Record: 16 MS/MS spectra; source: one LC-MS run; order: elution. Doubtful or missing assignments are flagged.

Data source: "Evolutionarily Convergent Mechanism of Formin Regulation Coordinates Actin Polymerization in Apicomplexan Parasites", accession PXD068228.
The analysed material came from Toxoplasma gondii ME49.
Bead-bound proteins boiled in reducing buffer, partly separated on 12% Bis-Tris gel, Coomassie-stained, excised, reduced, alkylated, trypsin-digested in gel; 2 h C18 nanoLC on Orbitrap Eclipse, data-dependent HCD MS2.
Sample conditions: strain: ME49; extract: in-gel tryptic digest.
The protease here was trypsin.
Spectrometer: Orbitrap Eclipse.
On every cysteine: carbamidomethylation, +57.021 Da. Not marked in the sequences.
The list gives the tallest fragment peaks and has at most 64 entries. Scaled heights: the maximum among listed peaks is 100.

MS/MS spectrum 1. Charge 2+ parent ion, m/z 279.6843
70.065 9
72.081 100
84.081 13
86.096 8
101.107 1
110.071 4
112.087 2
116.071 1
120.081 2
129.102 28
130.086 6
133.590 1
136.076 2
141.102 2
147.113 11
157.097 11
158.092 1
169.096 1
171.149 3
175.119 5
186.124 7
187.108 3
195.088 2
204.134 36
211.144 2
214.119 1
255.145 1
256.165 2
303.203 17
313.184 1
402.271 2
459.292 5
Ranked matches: no confident match

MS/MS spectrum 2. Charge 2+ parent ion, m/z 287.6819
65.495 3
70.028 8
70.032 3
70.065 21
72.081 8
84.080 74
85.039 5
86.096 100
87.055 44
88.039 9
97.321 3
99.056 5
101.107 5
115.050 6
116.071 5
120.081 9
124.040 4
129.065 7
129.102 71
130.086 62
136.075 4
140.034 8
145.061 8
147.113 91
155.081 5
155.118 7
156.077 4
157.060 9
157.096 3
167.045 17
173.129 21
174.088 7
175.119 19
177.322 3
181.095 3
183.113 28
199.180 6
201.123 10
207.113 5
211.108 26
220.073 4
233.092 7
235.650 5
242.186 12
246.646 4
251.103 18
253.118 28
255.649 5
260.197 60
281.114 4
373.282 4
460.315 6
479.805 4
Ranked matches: no reliable match

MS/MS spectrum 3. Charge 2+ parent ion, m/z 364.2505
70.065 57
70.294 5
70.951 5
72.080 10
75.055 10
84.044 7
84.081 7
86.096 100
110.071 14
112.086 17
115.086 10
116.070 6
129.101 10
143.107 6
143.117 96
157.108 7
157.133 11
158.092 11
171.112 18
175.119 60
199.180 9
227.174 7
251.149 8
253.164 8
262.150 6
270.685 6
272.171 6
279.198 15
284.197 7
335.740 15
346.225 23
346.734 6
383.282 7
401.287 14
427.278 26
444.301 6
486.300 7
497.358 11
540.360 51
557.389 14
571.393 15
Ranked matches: unassigned

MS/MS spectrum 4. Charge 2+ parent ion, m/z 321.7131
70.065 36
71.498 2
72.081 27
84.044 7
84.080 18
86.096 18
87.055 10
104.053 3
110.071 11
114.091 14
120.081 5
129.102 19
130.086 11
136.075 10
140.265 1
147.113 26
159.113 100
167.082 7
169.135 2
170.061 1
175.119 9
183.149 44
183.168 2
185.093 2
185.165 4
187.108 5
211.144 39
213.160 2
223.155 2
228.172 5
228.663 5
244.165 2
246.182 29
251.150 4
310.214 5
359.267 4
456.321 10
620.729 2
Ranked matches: no confident match

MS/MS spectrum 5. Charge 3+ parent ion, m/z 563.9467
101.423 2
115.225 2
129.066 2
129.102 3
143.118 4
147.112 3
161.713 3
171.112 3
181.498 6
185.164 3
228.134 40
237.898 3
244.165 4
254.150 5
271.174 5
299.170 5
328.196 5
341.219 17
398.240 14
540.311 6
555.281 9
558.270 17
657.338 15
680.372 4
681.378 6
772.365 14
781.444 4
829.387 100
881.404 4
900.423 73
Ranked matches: unknown
Some peaks fit a peptide that may have been co-isolated: GGLAGDVCGPPK, charge 2, m/z 564.28; its peaks: y(1) at 147.112 | b(3) at 228.134 | y(2) at 244.165 | b(4) at 299.170 | y(3) at 341.219 | y(4) at 398.240 | y(5) at 558.270 | y(6) at 657.338 | y(7) at 772.365 | y(8) at 829.387 | y(9) at 900.423

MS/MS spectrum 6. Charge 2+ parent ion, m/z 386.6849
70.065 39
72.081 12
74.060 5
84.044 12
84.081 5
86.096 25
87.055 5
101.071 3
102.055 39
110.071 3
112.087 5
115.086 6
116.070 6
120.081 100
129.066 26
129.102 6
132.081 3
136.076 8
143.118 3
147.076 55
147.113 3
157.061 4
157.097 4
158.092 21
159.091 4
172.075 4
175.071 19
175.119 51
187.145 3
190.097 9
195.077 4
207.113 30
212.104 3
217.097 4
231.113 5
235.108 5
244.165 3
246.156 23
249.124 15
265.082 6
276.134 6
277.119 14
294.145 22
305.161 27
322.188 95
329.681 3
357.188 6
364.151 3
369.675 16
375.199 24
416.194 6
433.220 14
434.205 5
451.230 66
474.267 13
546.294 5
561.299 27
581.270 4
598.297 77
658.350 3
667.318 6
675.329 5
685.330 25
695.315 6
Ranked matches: unassigned

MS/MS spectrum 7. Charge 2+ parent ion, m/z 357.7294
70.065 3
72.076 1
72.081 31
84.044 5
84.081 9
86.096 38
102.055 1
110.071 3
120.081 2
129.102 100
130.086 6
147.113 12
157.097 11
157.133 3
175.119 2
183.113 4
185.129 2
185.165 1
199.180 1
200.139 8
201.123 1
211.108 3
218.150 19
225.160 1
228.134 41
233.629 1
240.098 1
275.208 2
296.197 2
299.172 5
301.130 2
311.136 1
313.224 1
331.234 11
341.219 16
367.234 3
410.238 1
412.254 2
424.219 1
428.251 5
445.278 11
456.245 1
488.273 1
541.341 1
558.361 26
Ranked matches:
#1 GVLNLAK - 90%
Modifications: none | Calculated mass: 713.4436 Da | Explained intensity: 88% | Taxon: Toxoplasma gondii
Annotated peaks: y(1) at 147.113 | y(2) at 218.150 | y(3) at 331.234 | y(4) at 445.278 | y(5) at 558.361 | b(2) at 157.097 | y(1)-NH3 at 130.086 | y(2)-H2O at 200.139 | y(2)-NH3 at 201.123 | y(3)-H2O at 313.224 | y(4)-NH3 at 428.251 | a(2) at 129.102 | int(LA-CO) at 157.133 | int(LA) at 185.129 | int(LN) at 228.134 | int(NLA) at 299.172 | int(LNL) at 341.219 | int(LNLA) at 412.254 | Imm-V at 72.081 | Imm-K-NH3 at 84.081 | Imm-L/I at 86.096

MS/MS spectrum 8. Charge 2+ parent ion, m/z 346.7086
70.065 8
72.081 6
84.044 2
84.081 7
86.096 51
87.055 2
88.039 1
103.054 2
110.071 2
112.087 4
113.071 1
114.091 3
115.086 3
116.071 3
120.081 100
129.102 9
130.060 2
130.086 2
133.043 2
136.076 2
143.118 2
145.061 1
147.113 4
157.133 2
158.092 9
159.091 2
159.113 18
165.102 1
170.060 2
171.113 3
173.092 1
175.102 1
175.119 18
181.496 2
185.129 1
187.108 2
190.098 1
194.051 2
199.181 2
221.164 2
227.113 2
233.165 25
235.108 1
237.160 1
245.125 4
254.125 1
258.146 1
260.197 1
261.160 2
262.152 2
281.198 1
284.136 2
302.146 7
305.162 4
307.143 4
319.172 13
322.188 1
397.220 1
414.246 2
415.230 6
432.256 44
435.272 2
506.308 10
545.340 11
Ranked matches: unidentified

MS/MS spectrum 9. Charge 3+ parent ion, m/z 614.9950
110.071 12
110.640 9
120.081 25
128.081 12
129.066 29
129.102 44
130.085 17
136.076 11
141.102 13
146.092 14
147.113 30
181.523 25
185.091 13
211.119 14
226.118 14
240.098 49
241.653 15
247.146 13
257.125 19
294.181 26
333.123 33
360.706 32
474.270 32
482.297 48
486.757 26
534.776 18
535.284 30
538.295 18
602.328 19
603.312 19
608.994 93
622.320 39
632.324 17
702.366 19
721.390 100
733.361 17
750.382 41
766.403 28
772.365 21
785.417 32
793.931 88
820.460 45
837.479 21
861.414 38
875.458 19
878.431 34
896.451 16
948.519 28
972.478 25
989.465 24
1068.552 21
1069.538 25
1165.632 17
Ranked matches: unassigned

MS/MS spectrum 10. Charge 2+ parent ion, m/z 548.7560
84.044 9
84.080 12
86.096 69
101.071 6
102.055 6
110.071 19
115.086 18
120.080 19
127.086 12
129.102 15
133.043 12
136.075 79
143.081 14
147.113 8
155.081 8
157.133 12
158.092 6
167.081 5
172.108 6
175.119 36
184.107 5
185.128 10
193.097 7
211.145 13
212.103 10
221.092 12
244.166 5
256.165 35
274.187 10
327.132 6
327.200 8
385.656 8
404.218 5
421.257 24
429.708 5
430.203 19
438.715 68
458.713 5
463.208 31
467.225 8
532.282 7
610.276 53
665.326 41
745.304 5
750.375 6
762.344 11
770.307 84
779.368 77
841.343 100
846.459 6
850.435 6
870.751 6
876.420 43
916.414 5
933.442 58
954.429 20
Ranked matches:
#1 AALACFGCAR - 95%
Modifications: only the fixed ones | Calculated mass: 1095.4954 Da | Explained intensity: 45% | Taxon: Toxoplasma gondii
Annotated peaks: y(1) at 175.119 | y(4) at 463.208 | y(5) at 610.276 | y(6) at 770.307 | y(6)++ at 385.656 | y(7) at 841.343 | y(8) at 954.429 | b(2) at 143.081 | b(3) at 256.165 | b(4) at 327.200 | y(1)-NH3 at 158.092 | a(2) at 115.086 | int(AL-CO) at 157.133 | int(AL) at 185.128 | Imm-L/I at 86.096 | Imm-F at 120.080 | Imm-C(cam) at 133.043
Probably mixed in: YGPNDEFVR, charge 2, m/z 548.76; its peaks: b(2) at 221.092 | y(2) at 274.187 | y(3) at 421.257 | y(5) at 665.326 | y(6) at 779.368 | y(7) at 876.420 | y(8) at 933.442

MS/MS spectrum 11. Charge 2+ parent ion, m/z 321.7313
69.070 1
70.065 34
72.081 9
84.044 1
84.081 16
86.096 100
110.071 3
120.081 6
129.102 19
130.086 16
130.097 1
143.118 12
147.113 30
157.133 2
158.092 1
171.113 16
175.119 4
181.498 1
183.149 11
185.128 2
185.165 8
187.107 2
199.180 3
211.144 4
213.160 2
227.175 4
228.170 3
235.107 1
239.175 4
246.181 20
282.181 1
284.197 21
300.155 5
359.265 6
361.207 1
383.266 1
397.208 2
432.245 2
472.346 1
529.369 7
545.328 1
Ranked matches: no peptide assigned

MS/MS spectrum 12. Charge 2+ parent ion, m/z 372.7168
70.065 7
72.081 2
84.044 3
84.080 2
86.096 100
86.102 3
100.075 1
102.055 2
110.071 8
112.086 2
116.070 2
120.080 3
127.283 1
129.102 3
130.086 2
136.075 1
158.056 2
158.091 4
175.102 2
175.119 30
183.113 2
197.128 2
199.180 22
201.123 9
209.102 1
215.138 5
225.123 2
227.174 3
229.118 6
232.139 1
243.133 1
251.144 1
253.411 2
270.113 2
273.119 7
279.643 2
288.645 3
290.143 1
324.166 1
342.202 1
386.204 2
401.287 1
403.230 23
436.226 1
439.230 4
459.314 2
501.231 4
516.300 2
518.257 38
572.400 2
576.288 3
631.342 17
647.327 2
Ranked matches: unidentified

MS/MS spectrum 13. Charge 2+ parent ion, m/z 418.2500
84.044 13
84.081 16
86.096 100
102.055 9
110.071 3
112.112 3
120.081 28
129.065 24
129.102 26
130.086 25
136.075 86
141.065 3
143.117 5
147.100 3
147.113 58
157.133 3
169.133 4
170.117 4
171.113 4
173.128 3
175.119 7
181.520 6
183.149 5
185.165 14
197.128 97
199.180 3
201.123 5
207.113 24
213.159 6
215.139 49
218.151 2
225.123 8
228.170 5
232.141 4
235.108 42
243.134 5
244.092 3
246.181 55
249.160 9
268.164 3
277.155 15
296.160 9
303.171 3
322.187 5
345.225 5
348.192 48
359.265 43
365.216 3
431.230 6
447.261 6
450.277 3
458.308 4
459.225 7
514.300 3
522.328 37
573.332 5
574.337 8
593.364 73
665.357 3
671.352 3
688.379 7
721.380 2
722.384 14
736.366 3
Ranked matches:
#1 EIAYLVK - 90%
Modifications: none | Calculated mass: 834.4851 Da | Explained intensity: 72% | Taxon: Toxoplasma gondii
Annotated peaks: y(1) at 147.113 | y(2) at 246.181 | y(3) at 359.265 | y(4) at 522.328 | y(5) at 593.364 | b(2) at 243.134 | y(1)-H2O at 129.102 | y(1)-NH3 at 130.086 | y(2)-H2O at 228.170 | b(2)-H2O at 225.123 | b(3)-H2O at 296.160 | b(4)-H2O at 459.225 | a(1) at 102.055 | a(2) at 215.139 | int(LV-CO) at 185.165 | int(AY-CO) at 207.113 | int(LV) at 213.159 | int(AY) at 235.108 | int(YL-CO) at 249.160 | int(YL) at 277.155 | int(IAY) at 348.192 | int(AYLV) at 447.261 | Imm-E-H2O at 84.044 | Imm-K-NH3 at 84.081 | Imm-L/I at 86.096 | Imm-Y at 136.075

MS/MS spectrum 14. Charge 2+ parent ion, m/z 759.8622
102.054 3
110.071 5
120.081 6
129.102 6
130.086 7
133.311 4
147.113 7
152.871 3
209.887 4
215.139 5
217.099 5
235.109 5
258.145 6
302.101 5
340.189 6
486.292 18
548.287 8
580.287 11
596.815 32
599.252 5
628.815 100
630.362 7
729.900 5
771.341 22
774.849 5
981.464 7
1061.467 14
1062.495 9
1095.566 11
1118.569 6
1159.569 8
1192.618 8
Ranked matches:
#1 FDPPEM[Oxidation]QTAPLEK - 90%
Modifications: oxidation on M6 | Calculated mass: 1517.7072 Da | Explained intensity: 70% | Taxon: Toxoplasma gondii
Annotated peaks: y(1) at 147.113 | y(4) at 486.292 | y(10) at 1159.569 | y(10)++ at 580.287 | y(11)++ at 628.815 | y(1)-H2O at 129.102 | y(1)-NH3 at 130.086 | y(2)-H2O at 258.145 | y(10)-CH4SO at 1095.566 | y(10)-CH4SO++ at 548.287 | y(11)-CH4SO at 1192.618 | y(11)-CH4SO++ at 596.815 | a(2) at 235.109 | int(PLE) at 340.189 | int(PPEM[Oxidation]Q) at 599.252 | Imm-E at 102.054 | Imm-F at 120.081

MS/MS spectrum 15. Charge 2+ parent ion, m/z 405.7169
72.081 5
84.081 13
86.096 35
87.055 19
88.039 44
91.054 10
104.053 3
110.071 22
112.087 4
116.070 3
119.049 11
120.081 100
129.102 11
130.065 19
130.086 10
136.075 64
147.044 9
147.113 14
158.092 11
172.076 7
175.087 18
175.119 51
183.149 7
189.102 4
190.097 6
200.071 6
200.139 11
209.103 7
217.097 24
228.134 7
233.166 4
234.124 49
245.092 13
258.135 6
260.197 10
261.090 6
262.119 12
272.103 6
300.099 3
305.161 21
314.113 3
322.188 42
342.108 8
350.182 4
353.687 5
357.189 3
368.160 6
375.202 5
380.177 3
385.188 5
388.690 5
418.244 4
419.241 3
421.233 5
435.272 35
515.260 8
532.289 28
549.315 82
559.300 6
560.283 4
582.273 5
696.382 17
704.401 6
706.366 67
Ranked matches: no peptide assigned

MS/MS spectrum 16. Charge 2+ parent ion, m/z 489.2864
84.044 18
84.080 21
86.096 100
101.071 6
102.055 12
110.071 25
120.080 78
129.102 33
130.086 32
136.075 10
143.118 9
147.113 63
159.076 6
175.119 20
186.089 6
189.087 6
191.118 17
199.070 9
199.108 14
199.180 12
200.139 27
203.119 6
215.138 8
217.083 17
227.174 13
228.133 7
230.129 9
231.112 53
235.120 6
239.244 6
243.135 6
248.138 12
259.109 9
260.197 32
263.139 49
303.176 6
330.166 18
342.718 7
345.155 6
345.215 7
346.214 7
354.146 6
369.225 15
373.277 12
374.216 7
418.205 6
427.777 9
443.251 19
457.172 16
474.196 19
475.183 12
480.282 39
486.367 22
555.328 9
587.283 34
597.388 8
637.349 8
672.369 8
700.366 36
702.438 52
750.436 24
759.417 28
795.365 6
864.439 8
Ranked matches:
#1 QFSELLIK - 95%
Modifications: none | Calculated mass: 976.5593 Da | Explained intensity: 63% | Taxon: Toxoplasma gondii
Annotated peaks: y(1) at 147.113 | y(2) at 260.197 | y(3) at 373.277 | y(4) at 486.367 | y(6) at 702.438 | y(1)-H2O at 129.102 | y(1)-NH3 at 130.086 | y(6)-H2O++ at 342.718 | b(2)-NH3 at 259.109 | b(3)-H2O at 345.155 | b(4)-H2O at 474.196 | b(4)-NH3 at 475.183 | b(5)-H2O at 587.283 | b(6)-H2O at 700.366 | a(1) at 101.071 | a(2) at 248.138 | precursor-H2O++ at 480.282 | int(SE-CO) at 189.087 | int(SE-H2O) at 199.070 | int(LL-CO) at 199.180 | int(EL-CO) at 215.138 | int(SE) at 217.083 | int(LL) at 227.174 | int(EL) at 243.135 | int(SEL) at 330.166 | int(SELL) at 443.251 | Imm-E-H2O at 84.044 | Imm-K-NH3 at 84.080 | Imm-L/I at 86.096 | Imm-E at 102.055 | Imm-F at 120.080